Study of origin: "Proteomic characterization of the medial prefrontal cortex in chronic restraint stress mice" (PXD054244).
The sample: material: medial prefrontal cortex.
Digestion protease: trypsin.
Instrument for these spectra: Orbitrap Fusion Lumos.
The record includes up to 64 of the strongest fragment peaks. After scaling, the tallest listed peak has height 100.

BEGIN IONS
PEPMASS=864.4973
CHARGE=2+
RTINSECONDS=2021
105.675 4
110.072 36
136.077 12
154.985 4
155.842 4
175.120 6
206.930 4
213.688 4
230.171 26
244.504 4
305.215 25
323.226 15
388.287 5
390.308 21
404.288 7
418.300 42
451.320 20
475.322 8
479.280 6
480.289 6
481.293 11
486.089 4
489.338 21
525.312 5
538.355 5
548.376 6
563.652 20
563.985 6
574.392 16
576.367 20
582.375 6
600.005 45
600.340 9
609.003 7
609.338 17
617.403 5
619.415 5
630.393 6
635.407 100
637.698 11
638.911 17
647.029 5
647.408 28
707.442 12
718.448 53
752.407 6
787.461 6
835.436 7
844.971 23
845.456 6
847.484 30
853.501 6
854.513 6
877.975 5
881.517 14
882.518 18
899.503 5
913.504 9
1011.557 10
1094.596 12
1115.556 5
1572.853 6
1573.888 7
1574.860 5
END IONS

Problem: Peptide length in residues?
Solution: The peptide is 11 residues long.

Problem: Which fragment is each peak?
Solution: 451.320: y1 | 538.355: y2 | 635.407: y3 | 847.484: y5 | 418.300: b1 | 489.338: b2 | 576.367: b3 | 647.408: b4 | 718.448: b5 | 881.517: b6 | 617.403: y3-H2O | 390.308: a1 | 548.376: a3 | 619.415: a4 | 136.077: Y immonium | 305.215: intact tag

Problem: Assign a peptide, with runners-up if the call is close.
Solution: (tmtpro)-LASAAYPDPSK(tmtpro)
Reliability: confident

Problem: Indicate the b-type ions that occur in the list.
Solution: b1, b2, b3, b4, b5 and b6.

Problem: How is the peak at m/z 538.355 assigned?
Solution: Peak m/z 538.355 -> y2: the last 2 residues (SK), charge 1+.

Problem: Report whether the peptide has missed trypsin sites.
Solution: No missed cleavages.